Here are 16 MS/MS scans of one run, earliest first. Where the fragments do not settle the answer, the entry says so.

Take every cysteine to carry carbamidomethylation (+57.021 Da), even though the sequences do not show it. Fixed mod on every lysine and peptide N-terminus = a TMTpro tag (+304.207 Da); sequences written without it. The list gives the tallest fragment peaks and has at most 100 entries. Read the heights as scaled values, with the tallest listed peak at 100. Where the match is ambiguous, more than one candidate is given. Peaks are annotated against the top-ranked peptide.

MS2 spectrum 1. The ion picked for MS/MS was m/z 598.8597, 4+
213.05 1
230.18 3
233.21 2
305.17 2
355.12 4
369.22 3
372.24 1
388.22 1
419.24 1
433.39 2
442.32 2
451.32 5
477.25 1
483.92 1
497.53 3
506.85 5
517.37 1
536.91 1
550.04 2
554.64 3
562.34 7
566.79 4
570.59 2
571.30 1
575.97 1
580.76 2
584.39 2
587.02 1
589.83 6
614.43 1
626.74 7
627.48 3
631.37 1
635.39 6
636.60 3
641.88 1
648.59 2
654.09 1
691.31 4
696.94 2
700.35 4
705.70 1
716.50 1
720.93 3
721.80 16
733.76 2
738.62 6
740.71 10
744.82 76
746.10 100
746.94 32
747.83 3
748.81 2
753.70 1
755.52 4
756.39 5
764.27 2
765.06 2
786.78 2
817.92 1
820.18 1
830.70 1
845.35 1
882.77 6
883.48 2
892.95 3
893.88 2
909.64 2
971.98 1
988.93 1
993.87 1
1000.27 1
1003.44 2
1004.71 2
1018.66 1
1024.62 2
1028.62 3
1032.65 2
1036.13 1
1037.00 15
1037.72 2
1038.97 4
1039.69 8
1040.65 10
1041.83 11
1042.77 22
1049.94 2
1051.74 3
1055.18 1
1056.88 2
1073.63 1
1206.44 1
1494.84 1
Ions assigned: 451.32 = y1 +K | 883.48 = y2 +K | 442.32 = y2++ | 506.85 = y3++ +E | 635.39 = y5++ +EQ | 369.22 = b1++ +K
Rank 1: KQEEEQEKK
P(correct): 0.98
PTMs: only the fixed ones
Theoretical neutral mass: 2391.4116 Da
Bonds covered: 5 of 8
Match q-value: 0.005
Protein: RNA polymerase-associated protein RTF1 homolog (RTF1, Q92541)
Position in protein: 242-250

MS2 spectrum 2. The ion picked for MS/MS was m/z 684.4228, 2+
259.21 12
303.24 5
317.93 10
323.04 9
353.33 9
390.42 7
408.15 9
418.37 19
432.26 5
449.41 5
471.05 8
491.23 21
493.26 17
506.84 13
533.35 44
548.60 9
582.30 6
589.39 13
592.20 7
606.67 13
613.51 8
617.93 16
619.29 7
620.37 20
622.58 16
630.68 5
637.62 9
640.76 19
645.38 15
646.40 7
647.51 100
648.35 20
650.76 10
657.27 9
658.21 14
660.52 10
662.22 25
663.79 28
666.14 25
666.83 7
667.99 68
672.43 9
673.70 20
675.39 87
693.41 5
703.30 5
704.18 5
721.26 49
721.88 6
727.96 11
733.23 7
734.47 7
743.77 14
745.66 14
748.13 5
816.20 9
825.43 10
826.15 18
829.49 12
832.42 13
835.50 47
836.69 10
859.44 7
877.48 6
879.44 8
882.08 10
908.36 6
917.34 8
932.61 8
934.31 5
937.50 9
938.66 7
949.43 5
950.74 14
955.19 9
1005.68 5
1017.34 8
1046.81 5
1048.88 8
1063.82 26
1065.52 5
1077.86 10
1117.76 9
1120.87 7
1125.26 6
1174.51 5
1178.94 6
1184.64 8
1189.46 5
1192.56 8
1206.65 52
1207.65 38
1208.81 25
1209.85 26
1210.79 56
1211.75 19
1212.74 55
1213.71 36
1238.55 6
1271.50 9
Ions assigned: no assignments
Rank 1: unidentified

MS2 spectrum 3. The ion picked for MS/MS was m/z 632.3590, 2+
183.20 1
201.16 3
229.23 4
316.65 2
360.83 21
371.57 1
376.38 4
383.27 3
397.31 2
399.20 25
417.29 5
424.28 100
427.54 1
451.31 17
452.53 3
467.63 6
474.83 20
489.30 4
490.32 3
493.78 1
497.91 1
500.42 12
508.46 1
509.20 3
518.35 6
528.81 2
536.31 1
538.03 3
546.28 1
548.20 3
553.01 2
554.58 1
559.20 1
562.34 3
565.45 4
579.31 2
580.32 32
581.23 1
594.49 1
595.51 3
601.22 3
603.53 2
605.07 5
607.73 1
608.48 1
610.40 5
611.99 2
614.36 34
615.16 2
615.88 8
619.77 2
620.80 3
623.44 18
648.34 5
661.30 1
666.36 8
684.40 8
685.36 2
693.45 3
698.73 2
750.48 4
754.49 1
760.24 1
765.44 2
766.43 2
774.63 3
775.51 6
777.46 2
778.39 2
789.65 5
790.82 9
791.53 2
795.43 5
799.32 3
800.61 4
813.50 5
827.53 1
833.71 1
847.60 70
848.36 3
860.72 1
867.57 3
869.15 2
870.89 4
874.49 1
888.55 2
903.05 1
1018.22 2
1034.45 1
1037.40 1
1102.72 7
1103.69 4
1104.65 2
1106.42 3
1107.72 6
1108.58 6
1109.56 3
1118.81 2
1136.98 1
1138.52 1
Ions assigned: no assignments
Rank 1: no reliable match

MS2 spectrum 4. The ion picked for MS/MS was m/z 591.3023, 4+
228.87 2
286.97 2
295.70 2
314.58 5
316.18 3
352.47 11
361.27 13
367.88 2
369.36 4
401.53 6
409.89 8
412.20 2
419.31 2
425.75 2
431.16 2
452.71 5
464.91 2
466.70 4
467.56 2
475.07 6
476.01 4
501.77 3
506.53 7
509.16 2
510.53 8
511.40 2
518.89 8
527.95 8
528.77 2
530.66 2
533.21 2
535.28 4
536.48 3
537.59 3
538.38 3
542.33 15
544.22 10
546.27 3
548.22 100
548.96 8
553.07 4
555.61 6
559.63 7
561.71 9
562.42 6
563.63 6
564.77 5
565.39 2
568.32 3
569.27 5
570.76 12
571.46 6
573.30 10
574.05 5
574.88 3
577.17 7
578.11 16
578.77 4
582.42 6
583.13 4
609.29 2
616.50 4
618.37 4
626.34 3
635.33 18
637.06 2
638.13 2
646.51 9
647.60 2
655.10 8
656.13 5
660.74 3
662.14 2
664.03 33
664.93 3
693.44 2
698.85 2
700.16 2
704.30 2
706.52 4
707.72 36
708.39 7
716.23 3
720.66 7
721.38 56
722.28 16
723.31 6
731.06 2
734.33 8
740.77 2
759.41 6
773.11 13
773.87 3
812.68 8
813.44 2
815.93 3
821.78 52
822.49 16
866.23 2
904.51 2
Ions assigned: 635.33 = y8++ | 664.03 = y9++ +G | 707.72 = y10++ +S | 773.11 = y11++ +M | 821.78 = y12++ +P | 548.22 = y12+++ | 721.38 = b4 | 361.27 = b4++ | 573.30 = b3-NH3 | 655.10 = b10++ or y9-H2O++ | 722.28 = b4 iso1
Rank 1: NGNMPMSGNTGENFRK
P(correct): 0.95
PTMs: only the fixed ones
Theoretical neutral mass: 2361.1815 Da
Bonds covered: 5 of 15
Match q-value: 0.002
Protein: Tudor domain-containing protein 7 (TDRD7, Q8NHU6)
Position in protein: 864-879

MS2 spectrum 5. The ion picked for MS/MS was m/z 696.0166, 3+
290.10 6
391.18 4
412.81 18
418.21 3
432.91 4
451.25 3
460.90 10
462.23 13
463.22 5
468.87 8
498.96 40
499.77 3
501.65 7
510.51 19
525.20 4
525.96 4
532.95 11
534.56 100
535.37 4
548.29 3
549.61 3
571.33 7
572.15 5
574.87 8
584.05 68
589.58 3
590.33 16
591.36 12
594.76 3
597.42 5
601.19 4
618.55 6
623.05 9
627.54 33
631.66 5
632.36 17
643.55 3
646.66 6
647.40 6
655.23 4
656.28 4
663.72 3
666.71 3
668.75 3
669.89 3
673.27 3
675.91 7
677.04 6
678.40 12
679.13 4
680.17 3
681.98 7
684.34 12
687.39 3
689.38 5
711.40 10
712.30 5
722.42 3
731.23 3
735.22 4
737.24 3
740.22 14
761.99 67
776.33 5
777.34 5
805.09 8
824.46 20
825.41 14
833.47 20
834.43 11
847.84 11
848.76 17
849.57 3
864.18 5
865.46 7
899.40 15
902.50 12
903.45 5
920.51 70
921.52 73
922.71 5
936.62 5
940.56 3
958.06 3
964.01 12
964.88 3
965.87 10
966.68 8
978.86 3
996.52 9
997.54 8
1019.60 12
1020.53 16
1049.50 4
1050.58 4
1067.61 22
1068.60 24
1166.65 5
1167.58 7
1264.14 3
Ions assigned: no assignments
Rank 1: no peptide assigned

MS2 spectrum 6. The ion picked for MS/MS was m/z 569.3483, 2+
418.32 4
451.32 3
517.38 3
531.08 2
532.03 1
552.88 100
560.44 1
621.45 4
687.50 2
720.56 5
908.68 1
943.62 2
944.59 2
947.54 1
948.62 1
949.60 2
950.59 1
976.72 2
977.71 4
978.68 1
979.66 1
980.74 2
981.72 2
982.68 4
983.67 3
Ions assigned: no assignments
Rank 1: no confident match

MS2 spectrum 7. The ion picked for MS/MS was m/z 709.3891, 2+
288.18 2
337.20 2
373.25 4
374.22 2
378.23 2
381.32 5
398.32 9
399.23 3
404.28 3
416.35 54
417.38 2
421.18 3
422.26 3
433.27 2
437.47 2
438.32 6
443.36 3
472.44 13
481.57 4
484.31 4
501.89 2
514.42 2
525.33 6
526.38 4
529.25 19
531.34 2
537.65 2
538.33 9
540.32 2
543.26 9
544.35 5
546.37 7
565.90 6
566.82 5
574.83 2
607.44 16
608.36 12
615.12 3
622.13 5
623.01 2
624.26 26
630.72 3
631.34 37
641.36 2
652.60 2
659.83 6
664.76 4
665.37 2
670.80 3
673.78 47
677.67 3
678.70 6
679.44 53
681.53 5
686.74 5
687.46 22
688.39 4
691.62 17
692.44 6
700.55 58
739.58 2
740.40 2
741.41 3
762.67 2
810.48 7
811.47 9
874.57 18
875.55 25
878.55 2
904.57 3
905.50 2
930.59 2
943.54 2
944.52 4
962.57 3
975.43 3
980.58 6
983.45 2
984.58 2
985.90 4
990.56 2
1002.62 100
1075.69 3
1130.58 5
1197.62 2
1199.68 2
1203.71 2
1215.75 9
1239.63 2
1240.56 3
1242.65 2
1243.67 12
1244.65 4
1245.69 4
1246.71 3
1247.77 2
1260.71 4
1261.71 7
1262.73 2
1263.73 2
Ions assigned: no assignments
Rank 1: not identified

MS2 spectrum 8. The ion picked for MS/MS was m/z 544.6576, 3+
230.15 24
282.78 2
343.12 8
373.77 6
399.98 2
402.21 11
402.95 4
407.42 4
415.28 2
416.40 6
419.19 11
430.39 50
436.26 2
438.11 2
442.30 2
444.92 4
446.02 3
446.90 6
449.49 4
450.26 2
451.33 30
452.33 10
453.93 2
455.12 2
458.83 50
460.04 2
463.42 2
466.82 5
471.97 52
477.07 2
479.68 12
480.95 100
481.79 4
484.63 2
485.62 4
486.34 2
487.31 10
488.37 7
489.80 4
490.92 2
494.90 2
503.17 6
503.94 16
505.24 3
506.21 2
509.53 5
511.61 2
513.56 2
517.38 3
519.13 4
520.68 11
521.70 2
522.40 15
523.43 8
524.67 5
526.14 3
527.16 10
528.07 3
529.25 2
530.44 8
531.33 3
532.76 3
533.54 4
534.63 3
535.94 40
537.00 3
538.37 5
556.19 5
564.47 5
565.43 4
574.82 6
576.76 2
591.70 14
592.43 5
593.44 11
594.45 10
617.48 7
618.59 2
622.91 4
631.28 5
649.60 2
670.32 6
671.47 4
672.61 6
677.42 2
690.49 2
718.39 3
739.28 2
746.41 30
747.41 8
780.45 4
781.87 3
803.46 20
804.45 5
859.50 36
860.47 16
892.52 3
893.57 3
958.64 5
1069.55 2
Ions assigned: no assignments
Rank 1: no peptide assigned

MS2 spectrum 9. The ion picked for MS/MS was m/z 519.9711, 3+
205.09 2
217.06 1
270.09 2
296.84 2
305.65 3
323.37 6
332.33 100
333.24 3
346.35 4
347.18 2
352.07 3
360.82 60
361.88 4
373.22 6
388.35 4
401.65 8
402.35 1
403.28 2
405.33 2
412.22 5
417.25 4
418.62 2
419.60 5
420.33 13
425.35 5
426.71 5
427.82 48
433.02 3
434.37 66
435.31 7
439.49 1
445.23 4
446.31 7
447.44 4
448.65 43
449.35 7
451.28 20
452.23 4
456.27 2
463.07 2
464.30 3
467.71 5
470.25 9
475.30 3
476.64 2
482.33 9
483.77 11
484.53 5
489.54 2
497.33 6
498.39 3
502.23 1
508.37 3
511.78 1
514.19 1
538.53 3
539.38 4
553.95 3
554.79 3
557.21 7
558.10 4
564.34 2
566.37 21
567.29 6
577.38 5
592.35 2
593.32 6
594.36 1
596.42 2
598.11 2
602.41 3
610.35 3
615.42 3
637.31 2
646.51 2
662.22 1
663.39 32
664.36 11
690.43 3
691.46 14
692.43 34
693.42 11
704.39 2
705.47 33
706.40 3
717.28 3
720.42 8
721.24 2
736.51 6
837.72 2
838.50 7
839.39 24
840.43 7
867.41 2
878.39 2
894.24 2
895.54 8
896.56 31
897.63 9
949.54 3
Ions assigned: 451.28 = y1 +K | 566.37 = y2 +D | 663.39 = y3 +P | 332.33 = y3++ | 720.42 = y4 +G | 360.82 = y4++ | 434.37 = y5++ +F | 691.46 = b3 +VRM | 838.50 = b4 +F | 895.54 = b5 +G | 448.65 = b5++ | 452.23 = y1 iso1 | 567.29 = y2 iso1 | 664.36 = y3 iso1 | 721.24 = y4 iso1
Rank 1: VRMFGPDK
P(correct): 0.55

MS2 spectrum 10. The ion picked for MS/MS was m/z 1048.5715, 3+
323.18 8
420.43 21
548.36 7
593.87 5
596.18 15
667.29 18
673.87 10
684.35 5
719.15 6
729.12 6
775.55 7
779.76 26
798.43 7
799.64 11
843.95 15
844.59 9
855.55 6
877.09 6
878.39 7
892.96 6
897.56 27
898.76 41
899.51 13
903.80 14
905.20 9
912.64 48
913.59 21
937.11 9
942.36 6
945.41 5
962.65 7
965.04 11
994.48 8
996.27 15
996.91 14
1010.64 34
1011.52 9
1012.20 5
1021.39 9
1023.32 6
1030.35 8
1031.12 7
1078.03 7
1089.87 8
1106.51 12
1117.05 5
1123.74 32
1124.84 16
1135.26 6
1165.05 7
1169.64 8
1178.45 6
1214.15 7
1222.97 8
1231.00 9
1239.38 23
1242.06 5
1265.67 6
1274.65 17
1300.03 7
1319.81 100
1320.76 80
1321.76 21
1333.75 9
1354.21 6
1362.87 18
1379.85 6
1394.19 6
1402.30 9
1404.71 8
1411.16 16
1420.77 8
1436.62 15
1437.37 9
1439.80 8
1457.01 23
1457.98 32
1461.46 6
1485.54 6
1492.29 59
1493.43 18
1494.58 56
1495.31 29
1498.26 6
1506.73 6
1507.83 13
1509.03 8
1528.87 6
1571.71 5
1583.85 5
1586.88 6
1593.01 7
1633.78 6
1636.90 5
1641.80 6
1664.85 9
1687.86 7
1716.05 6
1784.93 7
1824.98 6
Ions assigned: 897.56 = y8 | 1457.98 = y13 | 903.80 = y17++ | 1362.87 = y26++ | 420.43 = b1 +D | 548.36 = b3 +GA | 843.95 = b14++ | 667.29 = b17+++ +SQP | 1123.74 = b19++ +FT | 1265.67 = b22++ +LAV | 1457.01 = b25++ +LLR | 1485.54 = b26++ +G
Rank 1: DGAYTVRPSSGPHGSQPFTLAVLLRGR
P(correct): 0.85
PTMs: only the fixed ones
Theoretical neutral mass: 3142.6961 Da
Bonds covered: 9 of 26
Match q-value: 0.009
Protein: SH2 domain-containing protein 6 (SH2D6, Q7Z4S9)
Position in protein: 245-271

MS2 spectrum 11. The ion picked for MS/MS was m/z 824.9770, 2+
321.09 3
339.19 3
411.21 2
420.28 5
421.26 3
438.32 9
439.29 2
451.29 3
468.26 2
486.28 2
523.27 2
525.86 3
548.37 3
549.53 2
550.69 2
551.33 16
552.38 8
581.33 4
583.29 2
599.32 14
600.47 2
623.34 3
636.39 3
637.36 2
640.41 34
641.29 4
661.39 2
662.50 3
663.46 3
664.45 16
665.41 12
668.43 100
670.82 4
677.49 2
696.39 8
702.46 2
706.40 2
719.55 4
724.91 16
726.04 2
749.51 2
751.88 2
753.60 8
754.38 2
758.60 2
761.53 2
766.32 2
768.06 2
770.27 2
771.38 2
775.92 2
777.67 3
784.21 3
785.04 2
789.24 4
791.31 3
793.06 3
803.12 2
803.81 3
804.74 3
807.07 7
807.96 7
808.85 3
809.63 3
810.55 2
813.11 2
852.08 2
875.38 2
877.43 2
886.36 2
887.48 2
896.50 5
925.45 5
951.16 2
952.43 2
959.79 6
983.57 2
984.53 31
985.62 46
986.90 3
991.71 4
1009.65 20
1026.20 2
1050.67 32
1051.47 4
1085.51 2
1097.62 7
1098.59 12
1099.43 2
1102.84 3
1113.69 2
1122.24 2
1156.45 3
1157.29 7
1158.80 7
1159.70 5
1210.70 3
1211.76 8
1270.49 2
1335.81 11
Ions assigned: 451.29 = y1 +K | 552.38 = y2 +T | 1097.62 = b7 | 984.53 = y5 or b6
Rank 1: SDGTRYITK
P(correct): 0.35

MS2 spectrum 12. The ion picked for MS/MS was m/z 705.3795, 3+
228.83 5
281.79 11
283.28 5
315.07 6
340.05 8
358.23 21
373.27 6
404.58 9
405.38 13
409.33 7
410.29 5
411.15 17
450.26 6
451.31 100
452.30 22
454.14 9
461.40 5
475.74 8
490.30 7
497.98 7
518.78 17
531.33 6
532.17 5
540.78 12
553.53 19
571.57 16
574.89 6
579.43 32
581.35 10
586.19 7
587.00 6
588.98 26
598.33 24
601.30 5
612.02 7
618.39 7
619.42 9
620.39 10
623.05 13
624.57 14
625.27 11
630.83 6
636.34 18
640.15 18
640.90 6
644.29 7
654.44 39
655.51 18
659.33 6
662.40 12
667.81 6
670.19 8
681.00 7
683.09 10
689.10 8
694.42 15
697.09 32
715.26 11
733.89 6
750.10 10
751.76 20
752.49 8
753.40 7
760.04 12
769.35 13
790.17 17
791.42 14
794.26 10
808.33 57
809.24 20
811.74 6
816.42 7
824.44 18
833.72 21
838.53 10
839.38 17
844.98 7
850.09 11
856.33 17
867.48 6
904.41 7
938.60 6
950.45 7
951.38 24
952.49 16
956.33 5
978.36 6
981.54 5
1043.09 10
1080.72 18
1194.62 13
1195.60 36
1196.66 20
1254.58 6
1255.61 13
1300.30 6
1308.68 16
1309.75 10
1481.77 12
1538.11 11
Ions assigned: no assignments
Rank 1: no reliable match

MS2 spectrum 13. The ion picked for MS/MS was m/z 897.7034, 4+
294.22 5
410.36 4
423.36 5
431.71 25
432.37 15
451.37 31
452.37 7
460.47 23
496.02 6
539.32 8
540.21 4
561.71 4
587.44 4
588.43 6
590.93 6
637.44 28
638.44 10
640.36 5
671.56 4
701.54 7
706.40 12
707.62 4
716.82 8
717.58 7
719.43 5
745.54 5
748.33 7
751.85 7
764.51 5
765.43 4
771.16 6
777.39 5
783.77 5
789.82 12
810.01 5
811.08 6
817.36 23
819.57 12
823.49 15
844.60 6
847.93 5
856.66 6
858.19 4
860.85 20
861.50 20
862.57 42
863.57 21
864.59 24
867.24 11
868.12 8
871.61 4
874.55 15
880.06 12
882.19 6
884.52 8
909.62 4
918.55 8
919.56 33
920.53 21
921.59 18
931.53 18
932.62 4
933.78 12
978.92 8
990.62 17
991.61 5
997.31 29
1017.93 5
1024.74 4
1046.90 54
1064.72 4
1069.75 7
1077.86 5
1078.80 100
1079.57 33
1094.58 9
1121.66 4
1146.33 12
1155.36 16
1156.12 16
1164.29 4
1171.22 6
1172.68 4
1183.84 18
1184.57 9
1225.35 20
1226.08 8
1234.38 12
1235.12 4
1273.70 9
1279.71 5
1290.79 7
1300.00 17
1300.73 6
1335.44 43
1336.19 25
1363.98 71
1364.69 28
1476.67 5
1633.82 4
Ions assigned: 451.37 = y1 +K | 637.44 = y2 +W | 862.57 = y4 +PQ | 431.71 = y4++ | 919.56 = y5 +G | 460.47 = y5++ | 990.62 = y6 +A | 1121.66 = y7 +M | 884.52 = y13++ | 745.54 = b7++ | 810.01 = b8++ +E | 997.31 = b12++ | 1078.80 = b13++ +Y | 1183.84 = b15++ +PL | 1234.38 = b16++ +T | 1300.00 = b17++ +M | 1335.44 = b18++ +A | 1363.98 = b19++ +G | 844.60 = y4-H2O | 1225.35 = b16-H2O++ | 452.37 = y1 iso1 | 638.44 = y2 iso1 | 863.57 = y4 iso1 | 920.53 = y5 iso1 | 991.61 = y6 iso1
Rank 1: KMTEEFDEDSGDYPLTMAGPQWK
P(correct): 0.98
PTMs: only the fixed ones
Theoretical neutral mass: 3586.7782 Da
Bonds covered: 12 of 22
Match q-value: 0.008
Protein: Cohesin subunit SA-2 (STAG2, Q8N3U4)
Position in protein: 147-169

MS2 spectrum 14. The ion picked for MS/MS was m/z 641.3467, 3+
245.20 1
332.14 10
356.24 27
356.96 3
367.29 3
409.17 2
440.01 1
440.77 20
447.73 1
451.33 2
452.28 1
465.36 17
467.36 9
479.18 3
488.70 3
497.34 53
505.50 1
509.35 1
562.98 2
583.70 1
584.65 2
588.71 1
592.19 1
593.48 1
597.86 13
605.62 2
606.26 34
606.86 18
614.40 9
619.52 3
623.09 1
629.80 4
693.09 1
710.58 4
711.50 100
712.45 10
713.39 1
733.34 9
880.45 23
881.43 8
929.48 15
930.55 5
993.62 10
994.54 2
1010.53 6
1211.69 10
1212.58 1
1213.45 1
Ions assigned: no assignments
Rank 1: no confident match

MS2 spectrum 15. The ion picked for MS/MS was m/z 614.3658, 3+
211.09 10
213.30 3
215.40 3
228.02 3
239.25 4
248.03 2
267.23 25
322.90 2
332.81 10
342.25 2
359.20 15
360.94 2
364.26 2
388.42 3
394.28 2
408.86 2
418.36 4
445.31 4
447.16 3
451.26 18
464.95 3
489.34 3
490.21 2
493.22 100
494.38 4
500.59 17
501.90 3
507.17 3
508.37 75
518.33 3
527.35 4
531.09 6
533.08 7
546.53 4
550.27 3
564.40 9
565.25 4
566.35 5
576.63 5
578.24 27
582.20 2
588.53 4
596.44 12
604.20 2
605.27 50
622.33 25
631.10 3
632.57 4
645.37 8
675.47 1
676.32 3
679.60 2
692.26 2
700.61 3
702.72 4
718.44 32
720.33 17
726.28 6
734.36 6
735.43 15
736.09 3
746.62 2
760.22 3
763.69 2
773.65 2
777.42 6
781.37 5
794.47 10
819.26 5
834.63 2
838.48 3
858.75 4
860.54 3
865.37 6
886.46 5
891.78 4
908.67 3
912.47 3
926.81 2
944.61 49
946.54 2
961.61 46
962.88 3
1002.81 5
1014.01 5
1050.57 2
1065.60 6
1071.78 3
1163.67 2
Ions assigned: no assignments
Rank 1: no peptide assigned

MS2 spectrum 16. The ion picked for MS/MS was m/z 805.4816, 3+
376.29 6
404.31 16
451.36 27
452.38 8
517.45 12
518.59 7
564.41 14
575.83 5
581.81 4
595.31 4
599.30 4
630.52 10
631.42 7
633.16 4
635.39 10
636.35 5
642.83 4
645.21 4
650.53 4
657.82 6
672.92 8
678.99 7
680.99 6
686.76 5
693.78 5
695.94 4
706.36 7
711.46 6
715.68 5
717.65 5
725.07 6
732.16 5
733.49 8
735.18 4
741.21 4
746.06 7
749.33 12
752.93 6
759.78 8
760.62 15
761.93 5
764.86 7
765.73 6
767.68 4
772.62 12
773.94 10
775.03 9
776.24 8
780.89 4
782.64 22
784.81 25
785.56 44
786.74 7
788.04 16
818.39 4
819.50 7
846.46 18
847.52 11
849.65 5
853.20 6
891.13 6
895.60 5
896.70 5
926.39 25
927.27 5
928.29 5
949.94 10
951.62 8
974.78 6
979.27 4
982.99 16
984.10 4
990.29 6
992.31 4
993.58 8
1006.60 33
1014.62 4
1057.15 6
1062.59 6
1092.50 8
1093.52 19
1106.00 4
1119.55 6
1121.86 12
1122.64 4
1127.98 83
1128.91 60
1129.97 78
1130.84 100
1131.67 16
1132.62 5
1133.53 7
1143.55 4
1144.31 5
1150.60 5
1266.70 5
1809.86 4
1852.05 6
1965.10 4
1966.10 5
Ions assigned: 451.36 = y1 +K | 564.41 = y2 +I | 635.39 = y3 +A | 782.64 = y4 +F | 895.60 = y5 +L | 711.46 = y10++ | 784.81 = y11++ +F | 849.65 = y12++ +E | 949.94 = y14++ +LS | 404.31 = b1 +V | 517.45 = b2 +L | 630.52 = b3 +L | 717.65 = b4 +S | 846.46 = b5 +E | 993.58 = b6 +F | 695.94 = b10++ | 760.62 = b11++ +E | 926.39 = b14++ +LFA | 982.99 = b15++ +I | 376.29 = a1 | 1121.86 = a7 | 452.38 = y1 iso1 | 636.35 = y3 iso1 | 847.52 = b5 iso1
Rank 1: VLLSEFRPSGELFAIK
P(correct): 0.99
PTMs: only the fixed ones
Theoretical neutral mass: 2413.4230 Da
Bonds covered: 12 of 15
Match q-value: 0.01
Protein: Serine/threonine-protein kinase N1 (PKN1, Q16512)
Position in protein: 629-644

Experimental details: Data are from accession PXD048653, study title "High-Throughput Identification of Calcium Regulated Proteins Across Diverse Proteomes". In terms of species, the sample is from Homo sapiens. Conditions of this sample: strain: HEK293T; material: cell lysate, soluble fraction after heating; treatment: thermal gradient 42-62 °C (PISA); fraction: 3. Protease used: trypsin. Fragment spectra were generated by CID and measured on Orbitrap Eclipse. Expect fragment mass errors of up to 0.5 m/z.